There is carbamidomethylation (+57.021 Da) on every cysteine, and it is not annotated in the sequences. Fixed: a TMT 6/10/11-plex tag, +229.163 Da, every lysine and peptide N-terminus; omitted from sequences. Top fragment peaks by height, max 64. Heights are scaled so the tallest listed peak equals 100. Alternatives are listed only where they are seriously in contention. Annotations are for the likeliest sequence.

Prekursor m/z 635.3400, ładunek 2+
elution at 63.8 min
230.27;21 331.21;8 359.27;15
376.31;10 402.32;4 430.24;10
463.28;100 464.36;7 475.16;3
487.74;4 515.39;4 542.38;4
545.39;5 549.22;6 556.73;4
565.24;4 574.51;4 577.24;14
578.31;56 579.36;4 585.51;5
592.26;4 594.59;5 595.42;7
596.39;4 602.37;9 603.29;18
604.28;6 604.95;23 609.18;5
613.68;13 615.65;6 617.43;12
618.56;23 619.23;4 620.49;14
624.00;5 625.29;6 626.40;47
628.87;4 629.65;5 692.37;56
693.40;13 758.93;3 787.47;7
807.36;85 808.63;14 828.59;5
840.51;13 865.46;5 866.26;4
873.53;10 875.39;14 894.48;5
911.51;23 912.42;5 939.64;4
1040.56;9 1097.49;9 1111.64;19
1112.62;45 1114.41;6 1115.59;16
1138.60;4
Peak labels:
331.21: a(1)
359.27: b(1)
376.31: y(1)
402.32: a(2)
430.24: b(2)
463.28: y(2)
464.36: y(2) 13C
577.24: b(3)
578.31: y(3)
579.36: y(3) 13C
626.40: parent-18^2
692.37: b(4)
693.40: y(4)
807.36: b(5)
840.51: y(5)
911.51: y(6)
912.42: y(6) 13C
What it could be:
#1 EAFDDSK, secure, 99%
PTMs: only the fixed ones
Formula: C50[13C]8H90N10[15N]2O19
Calculated monoisotopic mass: 1268.6654 Da
Protein: Niemann-Pick type protein 1B (PAPYR_1949, A0ABQ8UVJ2)
Neutral mass: 1268.665 Da

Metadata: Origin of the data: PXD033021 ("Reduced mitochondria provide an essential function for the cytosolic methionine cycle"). Organism of origin: Paratrimastix pyriformis. Sample conditions: material: cells; tmt channels: differential centrifugation subcellular fractions (LOPIT). The proteins were cleaved with trypsin. Tandem mass spectra were obtained on Orbitrap Fusion by means of CID fragmentation. The fragment scans are low resolution (about ±0.5 m/z).